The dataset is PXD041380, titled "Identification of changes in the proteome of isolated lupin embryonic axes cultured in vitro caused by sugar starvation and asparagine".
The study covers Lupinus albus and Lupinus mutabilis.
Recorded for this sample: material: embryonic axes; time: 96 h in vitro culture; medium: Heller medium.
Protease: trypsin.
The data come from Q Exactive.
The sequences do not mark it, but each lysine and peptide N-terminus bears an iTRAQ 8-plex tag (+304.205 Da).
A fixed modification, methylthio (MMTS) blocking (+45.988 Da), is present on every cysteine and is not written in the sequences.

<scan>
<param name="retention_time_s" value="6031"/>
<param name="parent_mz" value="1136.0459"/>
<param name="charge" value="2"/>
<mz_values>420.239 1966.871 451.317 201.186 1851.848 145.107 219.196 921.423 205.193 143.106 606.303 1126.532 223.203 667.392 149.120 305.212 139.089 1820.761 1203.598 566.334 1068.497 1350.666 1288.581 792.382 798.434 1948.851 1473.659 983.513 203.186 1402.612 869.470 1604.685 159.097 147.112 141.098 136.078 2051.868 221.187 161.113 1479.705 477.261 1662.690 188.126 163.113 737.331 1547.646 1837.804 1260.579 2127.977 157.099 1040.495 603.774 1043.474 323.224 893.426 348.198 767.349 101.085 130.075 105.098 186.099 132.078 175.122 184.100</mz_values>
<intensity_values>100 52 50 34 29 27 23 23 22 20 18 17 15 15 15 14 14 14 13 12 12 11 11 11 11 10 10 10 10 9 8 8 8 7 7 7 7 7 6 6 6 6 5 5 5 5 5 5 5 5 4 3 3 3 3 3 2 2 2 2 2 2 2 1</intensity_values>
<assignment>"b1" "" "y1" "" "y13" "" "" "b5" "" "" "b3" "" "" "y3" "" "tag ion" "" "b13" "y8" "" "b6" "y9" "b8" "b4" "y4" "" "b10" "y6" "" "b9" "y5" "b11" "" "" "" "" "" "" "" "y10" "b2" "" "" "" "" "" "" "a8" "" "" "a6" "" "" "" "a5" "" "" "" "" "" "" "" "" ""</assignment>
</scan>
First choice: N[Deamidated]GEWEFGYNAMTDK - very strong, 99%
Mods: deamidation on N1
Molecular formula: C87[13C]14H147N23[15N]2O32S
Calculated mass: 2270.0775 Da
Error: -0.1 ppm
Bond coverage: 11 of 13
Order not shown by the fragments: G7-Y8, T12-D13